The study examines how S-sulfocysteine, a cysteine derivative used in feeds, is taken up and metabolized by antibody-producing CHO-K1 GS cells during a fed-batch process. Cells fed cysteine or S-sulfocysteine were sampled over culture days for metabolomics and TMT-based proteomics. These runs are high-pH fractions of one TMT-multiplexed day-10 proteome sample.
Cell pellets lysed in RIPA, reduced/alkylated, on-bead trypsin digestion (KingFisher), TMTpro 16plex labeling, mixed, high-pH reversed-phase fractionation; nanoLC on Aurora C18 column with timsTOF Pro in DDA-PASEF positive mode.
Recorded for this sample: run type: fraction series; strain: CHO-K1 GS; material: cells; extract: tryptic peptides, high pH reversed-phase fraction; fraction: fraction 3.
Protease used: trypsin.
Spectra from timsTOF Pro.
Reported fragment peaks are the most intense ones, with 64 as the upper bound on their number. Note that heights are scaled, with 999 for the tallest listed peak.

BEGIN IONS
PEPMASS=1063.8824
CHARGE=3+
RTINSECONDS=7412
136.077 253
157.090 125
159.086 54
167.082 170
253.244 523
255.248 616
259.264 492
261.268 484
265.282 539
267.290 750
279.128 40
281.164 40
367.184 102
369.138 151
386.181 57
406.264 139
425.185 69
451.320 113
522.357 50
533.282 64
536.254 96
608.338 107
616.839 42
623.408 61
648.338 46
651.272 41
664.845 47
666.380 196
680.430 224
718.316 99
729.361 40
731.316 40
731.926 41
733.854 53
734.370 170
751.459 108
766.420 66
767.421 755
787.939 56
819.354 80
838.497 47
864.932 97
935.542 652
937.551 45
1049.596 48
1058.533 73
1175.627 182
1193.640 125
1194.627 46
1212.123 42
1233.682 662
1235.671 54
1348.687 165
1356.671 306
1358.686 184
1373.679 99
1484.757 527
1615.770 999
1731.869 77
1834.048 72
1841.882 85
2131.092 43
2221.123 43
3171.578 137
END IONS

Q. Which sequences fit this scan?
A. [TMTpro]-TPYTPNSQYQMLLDPSNPSAGTAK[TMTpro]
Conf.: confident

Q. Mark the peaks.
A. 136.077 is imm(Y), 406.264 is b1, 451.320 is y1, 522.357 is y2, 536.254 is int YQML, 608.338 is y10-H2O++, 623.408 is y3, 666.380 is b3, 680.430 is y4, 718.316 is int PNSQYQ, 751.459 is y5, 767.421 is b4, 787.939 is y13++, 838.497 is y6, 935.542 is y7, 1049.596 is y8, 1212.123 is y20++, 1233.682 is y10, 1348.687 is y11, 1356.671 is b9, 1484.757 is b10, 1615.770 is b11

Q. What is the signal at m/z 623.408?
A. m/z 623.408 = y3; the last 3 residues (TAK), charge 1+.

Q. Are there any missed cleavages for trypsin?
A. None present.

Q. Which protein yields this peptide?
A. Protein kinase C-binding protein 1 isoform X1 (Zmynd8, A0A9J7GD89), residues 414 to 437.

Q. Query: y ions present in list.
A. y1, y2, y3, y4, y5, y6, y7, y8, y10, y11, y13 and y20.